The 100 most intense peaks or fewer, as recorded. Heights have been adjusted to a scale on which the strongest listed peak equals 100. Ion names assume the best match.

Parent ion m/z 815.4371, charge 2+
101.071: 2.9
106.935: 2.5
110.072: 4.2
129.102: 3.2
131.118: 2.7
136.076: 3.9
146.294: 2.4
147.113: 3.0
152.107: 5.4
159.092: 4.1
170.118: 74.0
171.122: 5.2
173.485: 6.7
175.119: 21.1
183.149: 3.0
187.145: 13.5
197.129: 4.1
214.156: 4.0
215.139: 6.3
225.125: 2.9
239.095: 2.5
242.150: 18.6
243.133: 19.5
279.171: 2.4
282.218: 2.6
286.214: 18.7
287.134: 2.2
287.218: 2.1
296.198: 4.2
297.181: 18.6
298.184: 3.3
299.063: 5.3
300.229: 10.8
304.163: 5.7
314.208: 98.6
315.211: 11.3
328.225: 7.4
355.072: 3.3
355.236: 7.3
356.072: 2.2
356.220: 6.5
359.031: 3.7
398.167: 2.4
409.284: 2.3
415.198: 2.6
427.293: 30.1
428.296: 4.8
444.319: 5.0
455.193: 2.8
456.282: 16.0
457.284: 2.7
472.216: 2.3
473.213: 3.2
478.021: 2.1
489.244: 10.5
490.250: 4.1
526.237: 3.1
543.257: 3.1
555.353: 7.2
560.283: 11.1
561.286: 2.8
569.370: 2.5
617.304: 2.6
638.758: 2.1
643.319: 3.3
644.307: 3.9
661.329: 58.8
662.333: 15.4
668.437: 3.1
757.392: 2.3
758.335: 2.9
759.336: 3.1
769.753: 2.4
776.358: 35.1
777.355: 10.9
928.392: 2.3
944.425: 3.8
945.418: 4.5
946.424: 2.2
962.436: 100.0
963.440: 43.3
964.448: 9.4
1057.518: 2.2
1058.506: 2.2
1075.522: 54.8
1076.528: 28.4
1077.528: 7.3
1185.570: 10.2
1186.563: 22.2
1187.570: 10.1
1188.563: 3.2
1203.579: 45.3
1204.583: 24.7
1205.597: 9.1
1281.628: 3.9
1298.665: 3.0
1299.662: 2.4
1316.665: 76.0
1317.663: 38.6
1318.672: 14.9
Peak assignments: 175.12 is y1 +R, 304.16 is y2 +E, 489.24 is y4 +GQ, 560.28 is y5 +A, 661.33 is y6 +T, 776.36 is y7 +D, 962.44 is y8 +W, 1075.52 is y9 +I, 1203.58 is y10 +Q, 1316.67 is y11 +L, 314.21 is b2 +VK[hydroxyisobutyryl], 427.29 is b3 +L, 555.35 is b4 +Q, 668.44 is b5 +I, 287.13 is y2-NH3, 415.20 is y3-NH3, 472.22 is y4-NH3, 543.26 is y5-NH3, 643.32 is y6-H2O, 644.31 is y6-NH3, 759.34 is y7-NH3, 944.43 is y8-H2O, 945.42 is y8-NH3, 473.21 is y8-NH3²⁺, 1057.52 is y9-H2O, 1185.57 is y10-H2O, 1186.56 is y10-NH3, 1298.67 is y11-H2O, 757.39 is y12-NH3²⁺, 296.20 is b2-H2O, 297.18 is b2-NH3, 409.28 is b3-H2O, 286.21 is a2, 214.16 is internal LQ-CO, 242.15 is internal LQ, 300.23 is internal K[hydroxyisobutyryl]L-CO, 328.23 is internal K[hydroxyisobutyryl]L, 355.24 is internal LQI, 456.28 is internal K[hydroxyisobutyryl]LQ, 569.37 is internal K[hydroxyisobutyryl]LQI, 101.07 is Imm-Q, 159.09 is Imm-W, 287.22 is a2 13C, 298.18 is b2-NH3 13C, 315.21 is b2 13C, 428.30 is b3 13C, 457.28 is internal K[hydroxyisobutyryl]LQ 13C, 490.25 is y4 13C, 561.29 is y5 13C, 662.33 is y6 13C, 777.36 is y7 13C, 946.42 is y8-NH3 13C, 963.44 is y8 13C, 964.45 is y8 13C2, 1076.53 is y9 13C, 1077.53 is y9 13C2, 1187.57 is y10-NH3 13C, 1188.56 is y10-NH3 13C2, 1204.58 is y10 13C, 1299.66 is y11-H2O 13C, 1317.66 is y11 13C, 1318.67 is y11 13C2
Best candidate: VK[hydroxyisobutyryl]LQIWDTAGQER, 0.90
Modifications: hydroxyisobutyrylation on K2
Chemical formula: C72H116N20O23
Calculated monoisotopic mass: 1628.8522 Da
Mass error: +4.6 ppm
Share of listed intensity explained: 81%
Cleavages seen: 10 of 12
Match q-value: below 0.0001
Measured neutral mass: 1628.860 Da
Residues the ladder does not order: V1-K2, G10-Q11

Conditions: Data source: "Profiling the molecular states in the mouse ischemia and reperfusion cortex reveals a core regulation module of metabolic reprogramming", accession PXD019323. The origin of the sample is Mus musculus. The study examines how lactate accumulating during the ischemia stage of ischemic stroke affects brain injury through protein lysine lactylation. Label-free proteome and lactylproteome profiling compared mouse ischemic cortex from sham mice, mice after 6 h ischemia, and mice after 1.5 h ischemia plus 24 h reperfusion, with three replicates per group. Protease used: trypsin. Acquisition details: instrument Q Exactive Plus, fragmentation HCD.